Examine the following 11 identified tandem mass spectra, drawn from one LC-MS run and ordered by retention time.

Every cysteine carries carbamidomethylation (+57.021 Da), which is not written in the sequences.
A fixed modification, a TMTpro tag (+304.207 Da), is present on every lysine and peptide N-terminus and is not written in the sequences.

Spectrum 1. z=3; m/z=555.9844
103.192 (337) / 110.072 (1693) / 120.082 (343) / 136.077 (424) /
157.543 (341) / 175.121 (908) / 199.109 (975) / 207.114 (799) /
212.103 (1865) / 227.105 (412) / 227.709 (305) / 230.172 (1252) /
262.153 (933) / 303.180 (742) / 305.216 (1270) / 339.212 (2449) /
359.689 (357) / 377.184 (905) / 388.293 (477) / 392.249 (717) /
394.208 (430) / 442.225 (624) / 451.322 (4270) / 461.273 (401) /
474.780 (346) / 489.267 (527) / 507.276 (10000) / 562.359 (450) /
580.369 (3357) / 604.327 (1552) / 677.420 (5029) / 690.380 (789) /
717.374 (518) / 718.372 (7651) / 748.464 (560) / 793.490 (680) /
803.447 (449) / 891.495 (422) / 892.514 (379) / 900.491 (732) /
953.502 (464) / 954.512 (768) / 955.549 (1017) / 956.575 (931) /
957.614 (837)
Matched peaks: int(PE-CO) (199.109), int(PN) (212.103), int(PE) (227.105), intact tag (305.216), y3++ (339.212), b1+ (392.249), y1+ (451.322), b2-H2O+ (489.267), b2+ (507.276), y2-H2O+ (562.359), y2+ (580.369), b3+ (604.327), y3+ (677.420), a4+ (690.380), b4+ (718.372), y4+ (748.464), b6-H2O+ (900.491)
Potential peptides:
* SDPNLSAPEK | secure
Organism: Mus musculus
Order taken from the database: L5-S6

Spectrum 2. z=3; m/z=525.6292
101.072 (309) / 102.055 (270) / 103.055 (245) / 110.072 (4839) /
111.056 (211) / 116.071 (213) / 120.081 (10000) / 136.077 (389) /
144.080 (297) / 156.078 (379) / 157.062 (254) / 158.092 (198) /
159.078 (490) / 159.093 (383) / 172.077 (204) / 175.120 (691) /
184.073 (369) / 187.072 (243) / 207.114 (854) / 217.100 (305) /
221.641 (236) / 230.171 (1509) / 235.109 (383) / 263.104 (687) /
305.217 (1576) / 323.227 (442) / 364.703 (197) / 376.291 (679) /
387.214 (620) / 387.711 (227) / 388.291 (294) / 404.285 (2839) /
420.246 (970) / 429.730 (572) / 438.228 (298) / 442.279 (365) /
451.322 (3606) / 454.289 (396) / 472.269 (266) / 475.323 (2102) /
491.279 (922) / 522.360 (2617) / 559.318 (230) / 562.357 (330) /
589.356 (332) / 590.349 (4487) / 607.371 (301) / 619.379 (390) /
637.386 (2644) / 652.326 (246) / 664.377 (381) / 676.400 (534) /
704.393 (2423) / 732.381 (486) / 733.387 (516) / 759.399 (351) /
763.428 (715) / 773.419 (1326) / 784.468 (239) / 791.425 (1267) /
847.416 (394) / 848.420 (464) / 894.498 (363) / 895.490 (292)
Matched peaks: imm F (120.081), int(AD-CO) (159.078), int(AD) (187.072), int(SF-CO) (207.114), int(SF-H2O) (217.100), int(SF) (235.109), int(FD) (263.104), intact tag (305.217), a1+ (376.291), b1+ (404.285), y1+ (451.322), b2+ (475.323), y2+ (522.360), a3+ (562.357), b3+ (590.349), y3-H2O+ (619.379), y3+ (637.386), a4+ (676.400), b4+ (704.393), a5+ (763.428), b5-H2O+ (773.419), b5+ (791.425)
Potential peptides:
* VADNSFDAK | secure
Organism: Mus musculus
Order taken from the database: none

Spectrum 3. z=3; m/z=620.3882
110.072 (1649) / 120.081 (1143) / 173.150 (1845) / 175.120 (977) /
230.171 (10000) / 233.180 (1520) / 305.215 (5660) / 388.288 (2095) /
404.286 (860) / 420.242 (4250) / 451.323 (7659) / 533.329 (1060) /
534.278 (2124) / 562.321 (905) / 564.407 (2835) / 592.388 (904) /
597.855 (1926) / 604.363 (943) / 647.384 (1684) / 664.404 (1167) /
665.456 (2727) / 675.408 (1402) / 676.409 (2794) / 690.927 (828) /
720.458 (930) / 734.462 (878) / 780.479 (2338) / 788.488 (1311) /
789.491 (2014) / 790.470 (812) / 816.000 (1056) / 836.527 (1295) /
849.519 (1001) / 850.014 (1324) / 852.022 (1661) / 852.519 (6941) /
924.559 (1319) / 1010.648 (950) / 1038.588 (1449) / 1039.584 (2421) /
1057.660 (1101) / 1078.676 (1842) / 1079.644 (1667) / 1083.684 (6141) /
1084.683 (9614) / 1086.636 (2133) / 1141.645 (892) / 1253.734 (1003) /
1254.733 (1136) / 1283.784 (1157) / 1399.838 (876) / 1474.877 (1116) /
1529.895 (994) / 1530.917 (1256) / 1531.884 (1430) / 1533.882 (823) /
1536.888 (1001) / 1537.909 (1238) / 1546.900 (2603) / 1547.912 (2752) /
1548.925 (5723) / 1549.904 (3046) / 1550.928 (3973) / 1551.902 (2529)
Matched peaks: intact tag (305.215), b1+ (420.242), y1+ (451.323), b2+ (534.278), y2+ (564.407), b5++ (597.855), y3+ (665.456), y7++ (720.458), y4+ (780.479)
Potential peptides:
* DNLKDTLK | secure
Organism: Mus musculus
Order taken from the database: L3-K4

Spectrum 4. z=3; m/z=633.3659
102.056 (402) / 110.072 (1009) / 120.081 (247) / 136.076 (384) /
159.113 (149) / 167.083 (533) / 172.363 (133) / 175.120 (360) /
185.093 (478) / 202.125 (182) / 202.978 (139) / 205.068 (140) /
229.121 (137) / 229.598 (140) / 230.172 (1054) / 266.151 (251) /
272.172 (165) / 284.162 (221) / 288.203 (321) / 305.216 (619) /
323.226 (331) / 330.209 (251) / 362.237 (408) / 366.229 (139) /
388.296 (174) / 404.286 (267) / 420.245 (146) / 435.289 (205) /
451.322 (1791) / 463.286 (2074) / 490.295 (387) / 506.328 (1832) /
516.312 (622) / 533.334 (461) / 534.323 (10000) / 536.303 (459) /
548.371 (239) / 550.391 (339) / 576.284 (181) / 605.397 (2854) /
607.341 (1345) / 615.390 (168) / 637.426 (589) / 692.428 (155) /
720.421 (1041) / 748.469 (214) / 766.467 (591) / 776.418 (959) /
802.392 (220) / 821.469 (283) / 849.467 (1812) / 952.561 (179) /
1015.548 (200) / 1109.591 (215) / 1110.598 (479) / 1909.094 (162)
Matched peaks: imm E (102.056), int(PSV-H2O) (266.151), int(PSV) (284.162), intact tag (305.216), y1+ (451.322), y7-H2O++ (516.312), b3+ (536.303), y2+ (550.391), b4+ (607.341), y3+ (637.426), a5+ (692.428), b5+ (720.421), y4+ (766.467), a6+ (821.469), b6+ (849.467), y6+ (952.561), b8-H2O+ (1015.548)
Potential peptides:
* SGSALEPSVESVK | secure
Organism: Mus musculus
Order taken from the database: S1-S3, S8-V9

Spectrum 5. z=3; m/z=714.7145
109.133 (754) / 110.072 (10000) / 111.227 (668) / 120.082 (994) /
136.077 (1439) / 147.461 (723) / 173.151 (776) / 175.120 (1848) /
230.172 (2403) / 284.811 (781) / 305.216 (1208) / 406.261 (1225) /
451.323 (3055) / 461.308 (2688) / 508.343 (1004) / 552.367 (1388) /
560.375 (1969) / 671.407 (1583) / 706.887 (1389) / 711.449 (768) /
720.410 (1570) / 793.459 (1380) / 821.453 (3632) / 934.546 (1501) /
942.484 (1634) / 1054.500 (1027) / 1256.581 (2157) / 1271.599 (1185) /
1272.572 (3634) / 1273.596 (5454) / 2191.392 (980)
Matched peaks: imm H (110.072), imm F (120.082), intact tag (305.216), y1+ (451.323), b2+ (461.308), y2+ (508.343), b3+ (560.375), b4+ (720.410), a5+ (793.459), b5+ (821.453), b6+ (934.546), y6+ (942.484), y7-NH3+ (1054.500)
Potential peptides:
* GVVCTLHEGDDFGK | secure
Organism: Mus musculus
Order taken from the database: G1-V2, H7-E8, G9-F12

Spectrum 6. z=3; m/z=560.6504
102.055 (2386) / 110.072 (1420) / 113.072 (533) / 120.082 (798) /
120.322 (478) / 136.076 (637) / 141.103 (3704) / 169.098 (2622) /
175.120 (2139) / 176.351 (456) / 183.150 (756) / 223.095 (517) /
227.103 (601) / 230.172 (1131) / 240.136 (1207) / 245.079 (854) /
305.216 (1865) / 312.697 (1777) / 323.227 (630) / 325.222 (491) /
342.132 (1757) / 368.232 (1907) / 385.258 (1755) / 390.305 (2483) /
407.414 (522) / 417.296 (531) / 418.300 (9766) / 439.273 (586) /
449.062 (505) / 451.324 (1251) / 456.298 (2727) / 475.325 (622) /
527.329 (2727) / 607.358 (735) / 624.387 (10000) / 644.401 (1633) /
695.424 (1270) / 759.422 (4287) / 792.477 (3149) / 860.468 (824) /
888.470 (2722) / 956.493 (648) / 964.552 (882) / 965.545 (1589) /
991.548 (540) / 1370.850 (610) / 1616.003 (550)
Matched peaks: imm E (102.055), int(PA-CO) (141.103), int(PA) (169.098), y1+ (175.120), int(PE) (227.103), int(APA) (240.136), int(ED) (245.079), intact tag (305.216), y6++ (312.697), int(PED) (342.132), y3-NH3+ (368.232), y3+ (385.258), a1+ (390.305), b1+ (418.300), y4-NH3+ (439.273), y4+ (456.298), y5+ (527.329), y6-NH3+ (607.358), y6+ (624.387), b3+ (644.401), y7+ (695.424), b4+ (759.422), y8+ (792.477), a5+ (860.468), b5+ (888.470)
Potential peptides:
* LPEDEPAPAAPLR | secure
Organism: Mus musculus
Order taken from the database: P2-E3, P11-L12

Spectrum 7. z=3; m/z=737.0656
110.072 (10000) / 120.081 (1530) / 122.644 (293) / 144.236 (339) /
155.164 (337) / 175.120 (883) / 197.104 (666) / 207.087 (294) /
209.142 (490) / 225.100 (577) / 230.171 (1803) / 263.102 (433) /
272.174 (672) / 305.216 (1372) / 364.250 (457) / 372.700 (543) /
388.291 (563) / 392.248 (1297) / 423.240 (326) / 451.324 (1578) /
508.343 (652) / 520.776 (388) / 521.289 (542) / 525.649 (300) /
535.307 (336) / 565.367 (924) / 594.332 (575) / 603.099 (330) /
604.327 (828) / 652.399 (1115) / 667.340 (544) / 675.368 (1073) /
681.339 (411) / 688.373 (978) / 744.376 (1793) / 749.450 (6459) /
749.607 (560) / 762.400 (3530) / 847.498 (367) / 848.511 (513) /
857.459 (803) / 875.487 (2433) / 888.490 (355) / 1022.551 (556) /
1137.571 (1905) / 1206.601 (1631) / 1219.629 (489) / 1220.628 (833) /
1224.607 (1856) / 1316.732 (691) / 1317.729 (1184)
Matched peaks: imm H (110.072), imm F (120.081), int(SH-CO) (197.104), int(SH-H2O) (207.087), int(SH) (225.100), int(FD) (263.102), intact tag (305.216), a1+ (364.250), b1+ (392.248), y1+ (451.324), y2+ (565.367), y8++ (594.332), b3+ (604.327), y3+ (652.399), b4+ (675.368), b10++ (681.339), y4+ (749.450), b5+ (762.400), y5+ (848.511), b6+ (875.487), b7+ (1022.551), b8+ (1137.571), b9-H2O+ (1206.601), b9+ (1224.607)
Potential peptides:
* SPDASIFDSHVPSNK | secure
Organism: Mus musculus
Order taken from the database: P2-D3

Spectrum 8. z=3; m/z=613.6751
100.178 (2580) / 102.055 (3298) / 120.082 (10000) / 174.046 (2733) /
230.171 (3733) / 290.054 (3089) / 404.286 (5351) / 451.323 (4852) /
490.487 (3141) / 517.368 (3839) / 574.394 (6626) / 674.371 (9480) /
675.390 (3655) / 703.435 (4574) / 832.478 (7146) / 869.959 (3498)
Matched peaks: imm E (102.055), imm F (120.082), b1+ (404.286), b2+ (517.368), b3+ (574.394), y6+ (674.371), b4+ (703.435), b5+ (832.478)
Potential peptides:
* VLGEEVSFPLTMGR | probable
Order taken from the database: V6-F8, P9-R14

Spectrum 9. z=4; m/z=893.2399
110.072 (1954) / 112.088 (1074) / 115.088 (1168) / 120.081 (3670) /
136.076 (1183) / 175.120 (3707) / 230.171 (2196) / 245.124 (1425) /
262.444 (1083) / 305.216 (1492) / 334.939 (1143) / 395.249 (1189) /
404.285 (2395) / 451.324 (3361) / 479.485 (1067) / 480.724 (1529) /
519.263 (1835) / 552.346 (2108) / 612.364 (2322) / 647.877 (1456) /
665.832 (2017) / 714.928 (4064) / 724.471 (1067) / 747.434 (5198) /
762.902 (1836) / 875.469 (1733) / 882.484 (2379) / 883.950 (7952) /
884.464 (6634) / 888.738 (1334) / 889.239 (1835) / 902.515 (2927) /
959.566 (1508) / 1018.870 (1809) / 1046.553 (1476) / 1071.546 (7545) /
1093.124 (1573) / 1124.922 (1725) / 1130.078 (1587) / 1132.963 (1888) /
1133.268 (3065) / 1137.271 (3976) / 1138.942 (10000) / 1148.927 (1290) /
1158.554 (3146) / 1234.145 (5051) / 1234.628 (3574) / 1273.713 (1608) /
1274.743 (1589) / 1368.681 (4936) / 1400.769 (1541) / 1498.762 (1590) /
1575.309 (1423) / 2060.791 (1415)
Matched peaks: imm R-NH3 (112.088), imm F (120.081), y1+ (175.120), y2-NH3+ (245.124), intact tag (305.216), b1+ (404.285), y8++ (480.724), y4+ (519.263), b7++ (552.346), b10++ (714.928), y13++ (762.902), y15++ (883.950), parent-H2O++++ (888.738), b13++ (902.515), y18++ (1071.546), b16-NH3++ (1093.124), y10+ (1158.554), y21++ (1234.145), y12+ (1368.681), y27-NH3++ (1575.309)
Potential peptides:
* VLTLSERPLDFLDLERPLPTPQSEEQSR | probable
Organism: Mus musculus
Order taken from the database: L2-R7, P8-D10, F11-D13, L14-E15, P17-L18, P19-T20, P21-E24, E25-S27

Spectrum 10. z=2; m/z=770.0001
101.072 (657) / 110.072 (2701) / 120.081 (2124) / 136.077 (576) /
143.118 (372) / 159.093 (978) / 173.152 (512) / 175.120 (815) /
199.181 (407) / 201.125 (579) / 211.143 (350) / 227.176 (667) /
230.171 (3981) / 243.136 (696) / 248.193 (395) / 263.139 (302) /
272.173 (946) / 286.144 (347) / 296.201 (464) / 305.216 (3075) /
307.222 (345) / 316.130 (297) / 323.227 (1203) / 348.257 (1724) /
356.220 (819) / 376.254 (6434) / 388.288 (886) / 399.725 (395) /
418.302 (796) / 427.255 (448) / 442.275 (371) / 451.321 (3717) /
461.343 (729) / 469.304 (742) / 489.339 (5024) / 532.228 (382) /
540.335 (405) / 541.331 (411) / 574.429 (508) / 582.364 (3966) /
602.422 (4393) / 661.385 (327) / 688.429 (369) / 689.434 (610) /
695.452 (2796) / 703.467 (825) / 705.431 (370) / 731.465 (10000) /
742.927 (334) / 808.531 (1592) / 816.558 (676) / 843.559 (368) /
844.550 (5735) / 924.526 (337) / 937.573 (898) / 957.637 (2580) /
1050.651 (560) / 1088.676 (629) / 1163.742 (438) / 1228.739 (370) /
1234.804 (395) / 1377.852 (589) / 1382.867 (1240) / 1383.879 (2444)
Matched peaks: int(LL-CO) (199.181), int(LL) (227.176), int(LE) (243.136), intact tag (305.216), a1+ (348.257), int(LLE) (356.220), b1+ (376.254), y1+ (451.321), a2+ (461.343), int(LLEI) (469.304), b2+ (489.339), a3+ (574.429), y2+ (582.364), b3+ (602.422), y3+ (695.452), a4+ (703.467), b4+ (731.465), y4+ (808.531), a5+ (816.558), b5+ (844.550), y5+ (937.573), b6+ (957.637), y6+ (1050.651), b7+ (1088.676), y7+ (1163.742)
Potential peptides:
* ALLEIIMK | secure
Organism: Mus musculus
Order taken from the database: none

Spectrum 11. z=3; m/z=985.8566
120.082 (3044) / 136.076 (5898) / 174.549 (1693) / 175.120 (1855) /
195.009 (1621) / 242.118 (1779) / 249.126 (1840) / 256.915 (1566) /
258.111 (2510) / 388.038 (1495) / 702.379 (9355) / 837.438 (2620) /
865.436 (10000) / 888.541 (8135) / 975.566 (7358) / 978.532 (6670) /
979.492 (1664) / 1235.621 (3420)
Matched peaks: imm F (120.082), imm Y (136.076), y1+ (175.120), int(QE) (258.111), b4+ (702.379), b5+ (865.436), y8+ (888.541), y9+ (975.566), b6+ (978.532), b8+ (1235.621)
Potential peptides:
* GPNEYIQEIEFENLSPGSVIIFR | probable
Organism: Mus musculus
Order taken from the database: G1-E4, Q7-E8, I9-L14, P16-F22

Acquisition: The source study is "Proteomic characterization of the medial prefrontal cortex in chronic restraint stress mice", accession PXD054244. The material is from Mus musculus. Conditions of this sample: material: medial prefrontal cortex. Proteins were cut into peptides with trypsin. The spectra were recorded on Orbitrap Fusion Lumos.